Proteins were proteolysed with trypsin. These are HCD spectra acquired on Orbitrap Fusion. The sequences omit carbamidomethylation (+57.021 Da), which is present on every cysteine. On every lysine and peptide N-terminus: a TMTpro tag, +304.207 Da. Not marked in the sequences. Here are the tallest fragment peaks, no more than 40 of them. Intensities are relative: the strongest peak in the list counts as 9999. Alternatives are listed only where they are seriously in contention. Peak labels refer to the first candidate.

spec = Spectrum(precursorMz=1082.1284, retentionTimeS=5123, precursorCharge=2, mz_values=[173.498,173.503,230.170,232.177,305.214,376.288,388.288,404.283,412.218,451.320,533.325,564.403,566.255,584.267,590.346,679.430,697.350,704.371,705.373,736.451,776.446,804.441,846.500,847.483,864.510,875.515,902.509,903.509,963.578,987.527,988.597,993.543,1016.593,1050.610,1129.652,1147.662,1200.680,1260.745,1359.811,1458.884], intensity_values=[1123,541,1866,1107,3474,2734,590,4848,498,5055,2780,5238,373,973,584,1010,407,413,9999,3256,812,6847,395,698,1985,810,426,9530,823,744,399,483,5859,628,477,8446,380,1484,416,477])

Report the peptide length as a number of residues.
The peptide has 15 residues.

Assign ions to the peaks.
y1 +K (451.320); y2 +L (564.403); y3 +D (679.430); y4 +G (736.451); y5 +Q (864.510); y6 +V (963.578); y7 +S (1050.610); y8 +P (1147.662); y9 +L (1260.745); y10 +V (1359.811); y11 +V (1458.884); b1 +V (404.283); b2 +E (533.325); b3 +G (590.346); b4 +D (705.373); b5 +V (804.441); b6 +V (903.509); b7 +L (1016.593); b9 +PS (1200.680); y5-H2O (846.500); y5-NH3 (847.483); y8-H2O (1129.652); a1 (376.288); a5 (776.446); a6 (875.515); a7 (988.597); internal-PSVQ (412.218); internal-PSVQGD (584.267); cleaved tag (305.214)

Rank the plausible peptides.
VEGDVVLPSVQGDLK
Estimated confidence: 99%